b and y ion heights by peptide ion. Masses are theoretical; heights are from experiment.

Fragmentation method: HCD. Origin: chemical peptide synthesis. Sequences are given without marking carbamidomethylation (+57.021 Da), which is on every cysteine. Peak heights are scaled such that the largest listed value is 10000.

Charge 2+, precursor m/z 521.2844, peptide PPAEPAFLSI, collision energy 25
* (132.102,3289) y1
* (219.134,10000) y2
* (266.150,160) b3
* (332.218,342) y3
* (395.193,3164) b4
* (563.282,2098) b6
* (710.351,9146) b7
* (823.435,9028) b8
* (910.467,3079) b9

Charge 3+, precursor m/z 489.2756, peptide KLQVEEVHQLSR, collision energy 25
* (175.119,424) y1
* (242.186,1057) b2
* (262.151,819) y2
* (320.680,4446) y5(2+)
* (370.214,5889) y6(2+)
* (375.235,2773) y3
* (434.735,1103) y7(2+)
* (482.267,3296) b8(2+)
* (499.257,1807) y8(2+)
* (503.294,6436) y4
* (546.296,1860) b9(2+)
* (548.791,3005) y9(2+)
* (612.820,5713) y10(2+)
* (640.353,2469) y5
* (669.362,10000) y11(2+)
* (727.398,2627) b6
* (739.421,307) y6
* (826.467,2047) b7
* (963.526,452) b8
* (997.506,1298) y8
* (1096.575,882) y9

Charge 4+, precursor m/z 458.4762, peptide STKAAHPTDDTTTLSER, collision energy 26
* (175.119,1161) y1
* (189.087,854) b2
* (196.100,272) y3(2+)
* (252.642,714) y4(2+)
* (298.661,439) b6(2+)
* (303.166,330) y5(2+)
* (304.162,711) y2
* (391.194,10000) y3
* (397.711,84) b8(2+)
* (443.209,883) b13(3+)
* (455.225,743) b9(2+)
* (459.256,4280) b5
* (504.278,6245) y4
* (512.738,2107) b10(2+)
* (563.262,1730) b11(2+)
* (596.315,1687) b6
* (605.325,4922) y5
* (613.786,1004) b12(2+)
* (664.310,634) b13(2+)
* (706.373,298) y6
* (1024.469,81) b10

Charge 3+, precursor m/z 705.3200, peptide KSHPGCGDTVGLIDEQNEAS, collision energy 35
* (106.050,3916) y1
* (177.087,3235) y2
* (216.134,575) b2
* (353.193,3296) b3
* (420.173,684) y4
* (420.177,684) b8(2+)
* (470.701,1550) b9(2+)
* (520.235,1509) b10(2+)
* (548.746,4617) b11(2+)
* (605.288,10000) b12(2+)
* (661.830,3716) b13(2+)
* (719.343,4292) b14(2+)
* (783.865,1798) b15(2+)
* (839.346,2023) b8
* (847.894,1573) b16(2+)
* (940.394,989) b9
* (1039.463,1130) b10
* (1096.484,2246) b11
* (1209.568,1890) b12
* (1322.652,761) b13

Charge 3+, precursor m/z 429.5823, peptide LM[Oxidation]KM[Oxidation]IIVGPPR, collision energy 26
* (175.119,222) y1
* (185.116,618) y3(2+)
* (213.627,368) y4(2+)
* (261.127,287) b2
* (263.161,460) y5(2+)
* (268.632,74) b4(2+)
* (272.172,318) y2
* (325.174,1047) b5(2+)
* (369.224,2015) y3
* (381.716,1033) b6(2+)
* (389.222,599) b3
* (426.246,7329) y4
* (431.250,338) b7(2+)
* (513.810,337) y9(2+)
* (525.314,10000) y5
* (536.257,545) b4
* (587.328,594) y10(2+)
* (638.398,569) y6
* (649.341,2849) b5
* (762.425,916) b6
* (898.518,92) y8